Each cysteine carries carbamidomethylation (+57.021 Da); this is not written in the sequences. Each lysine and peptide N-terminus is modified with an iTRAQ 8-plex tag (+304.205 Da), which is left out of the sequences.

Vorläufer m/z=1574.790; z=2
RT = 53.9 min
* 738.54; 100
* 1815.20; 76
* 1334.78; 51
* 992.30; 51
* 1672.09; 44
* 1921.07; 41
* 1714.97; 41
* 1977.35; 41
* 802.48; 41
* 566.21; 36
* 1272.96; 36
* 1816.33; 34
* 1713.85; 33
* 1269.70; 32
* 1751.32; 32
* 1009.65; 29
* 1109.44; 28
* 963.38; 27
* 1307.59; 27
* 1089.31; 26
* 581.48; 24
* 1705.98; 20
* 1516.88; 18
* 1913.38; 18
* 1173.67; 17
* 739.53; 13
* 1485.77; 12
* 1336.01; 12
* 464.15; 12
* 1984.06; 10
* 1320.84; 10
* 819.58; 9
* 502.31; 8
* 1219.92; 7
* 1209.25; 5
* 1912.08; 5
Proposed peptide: NM[Oxidation]ITGTAPLDGCILVVAANDGPM[Oxidation]PQTR
Estimated confidence: fairly high, 90%
Mods: oxidation on M2 and oxidation on M23
Theoretical neutral mass: 3147.5669 Da
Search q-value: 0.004
Measured neutral mass: 3147.565 Da
Assigned peaks:
* 802.48 = y7
* 1173.67 = y11
* 1815.20 = y17
* 566.21 = b2
* 1009.65 = b7
* 1219.92 = b9
* 1334.78 = b10
* 1912.08 = y18-18
* 819.58 = b5-18
* 1816.33 = y17 M+1

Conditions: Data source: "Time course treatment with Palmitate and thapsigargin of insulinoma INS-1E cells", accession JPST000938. Taxonomy: Rattus rattus. Sample details: material: INS-1E insulinoma cells; strain: INS-1E. Proteolysis: trypsin. MS/MS on LTQ Orbitrap Velos, fragmentation by CID. Fragment m/z values are accurate only to about 0.5.